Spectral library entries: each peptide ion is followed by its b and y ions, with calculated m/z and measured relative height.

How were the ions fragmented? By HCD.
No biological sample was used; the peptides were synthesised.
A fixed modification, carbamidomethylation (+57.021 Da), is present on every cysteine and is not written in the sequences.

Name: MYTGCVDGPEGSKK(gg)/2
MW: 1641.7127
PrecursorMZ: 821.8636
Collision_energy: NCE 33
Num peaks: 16
261.156 24 y_1
295.111 34 b_2
389.251 23 y_2
396.159 16 b_3
476.283 16 y_3
533.304 37 y_4
662.347 5 y_5
674.812 8 y_12^2+
759.400 32 y_6
816.421 100 y_7
827.306 5 b_7
931.448 56 y_8
1030.516 30 y_9
1190.547 12 y_10
1247.568 35 y_11
1348.616 30 y_12

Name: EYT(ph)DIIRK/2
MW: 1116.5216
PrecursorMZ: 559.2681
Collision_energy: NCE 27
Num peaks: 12
147.113 37 y_1
293.113 20 b_2
303.214 52 y_2
322.708 7 y_5^2+
413.215 12 y_6^2+
416.298 62 y_3
494.747 16 y_7^2+
529.382 100 y_4
589.154 7 b_4
644.409 70 y_5
825.423 13 y_6
971.423 18 b_7

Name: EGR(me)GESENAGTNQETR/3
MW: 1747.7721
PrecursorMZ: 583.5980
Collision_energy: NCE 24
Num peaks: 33
175.119 4 y_1
187.071 1 b_2
267.138 1 y_4^2+
276.167 11 y_2
315.646 2 b_6^2+
324.159 12 y_5^2+
374.683 16 y_6^2+
380.167 5 b_7^2+
403.194 22 y_7^2+
405.209 21 y_3
414.210 2 b_4
437.188 49 b_8^2+
438.712 16 y_8^2+
472.707 50 b_9^2+
495.734 9 y_9^2+
501.218 14 b_10^2+
533.268 20 y_4
551.742 13 b_11^2+
608.763 5 b_12^2+
630.284 13 b_6
647.311 47 y_5
672.792 7 b_13^2+
737.314 3 b_14^2+
748.358 29 y_6
759.327 29 b_7
787.838 1 b_15^2+
805.380 100 y_7
873.370 21 b_8
876.417 19 y_8
944.407 16 b_9
990.460 7 y_9
1001.428 9 b_10
1102.476 4 b_11

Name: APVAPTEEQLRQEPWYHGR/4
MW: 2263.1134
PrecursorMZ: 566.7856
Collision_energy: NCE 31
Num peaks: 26
169.097 25 b_2
175.119 3 y_1
185.103 2 y_3^2+
232.140 3 y_2
266.635 2 y_4^2+
268.166 25 b_3
339.203 14 b_4
369.199 9 y_3
408.201 11 y_6^2+
532.263 13 y_4
533.599 2 y_12^3+
610.296 5 y_14^3+
614.802 4 y_9^2+
642.647 100 y_15^3+
660.849 1 b_12^2+
666.326 25 y_16^3+
671.344 5 y_10^2+
718.342 4 y_5
725.370 3 b_13^2+
735.373 8 y_11^2+
799.895 11 y_12^2+
815.395 12 y_6
864.416 22 y_13^2+
914.940 38 y_14^2+
963.466 18 y_15^2+
998.985 4 y_16^2+

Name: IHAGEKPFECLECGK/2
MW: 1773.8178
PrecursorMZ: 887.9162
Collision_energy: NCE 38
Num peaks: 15
147.113 13 y_1
204.134 23 y_2
251.150 100 b_2
322.187 36 b_3
364.165 41 y_3
493.208 18 y_4
585.274 7 b_10^2+
606.292 6 y_5
636.346 9 b_6
766.322 21 y_6
831.374 10 y_14^2+
895.365 13 y_7
1139.486 42 y_9
1267.581 9 y_10
1524.682 11 y_13

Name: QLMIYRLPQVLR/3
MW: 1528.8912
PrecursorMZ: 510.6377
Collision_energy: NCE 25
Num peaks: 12
175.119 2 y_1
242.150 7 b_2
306.695 4 y_5^2+
373.190 2 b_3
387.271 2 y_3
441.288 11 y_7^2+
515.330 2 y_4
522.819 100 y_8^2+
579.361 53 y_9^2+
612.383 9 y_5
644.882 84 y_10^2+
701.424 9 y_11^2+

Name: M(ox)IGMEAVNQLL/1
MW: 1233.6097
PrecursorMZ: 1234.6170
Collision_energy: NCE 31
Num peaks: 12
132.102 7 y_1
261.127 68 b_2
318.148 88 b_3
373.245 9 y_3
449.189 38 b_4
487.287 10 y_4
578.231 62 b_5
649.268 100 b_6
748.337 68 b_7
862.380 18 b_8
990.438 34 b_9
1103.522 12 b_10

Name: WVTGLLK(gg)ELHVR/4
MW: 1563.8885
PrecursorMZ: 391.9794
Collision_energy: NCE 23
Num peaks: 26
175.119 3 y_1
206.127 3 y_3^2+
262.669 10 y_4^2+
274.187 5 y_2
286.155 9 b_2
299.175 4 y_6^3+
327.190 6 y_5^2+
336.870 26 y_7^3+
374.565 5 y_8^3+
387.203 1 b_3
393.572 3 y_9^3+
411.246 9 y_3
427.254 32 y_10^3+
431.243 1 b_10^3+
444.224 9 b_4
448.259 100 y_6^2+
460.277 12 y_11^3+
504.801 75 y_7^2+
524.330 6 y_4
557.308 14 b_5
561.343 13 y_8^2+
589.854 31 y_9^2+
640.378 18 y_10^2+
653.373 10 y_5
670.392 1 b_6
895.511 1 y_6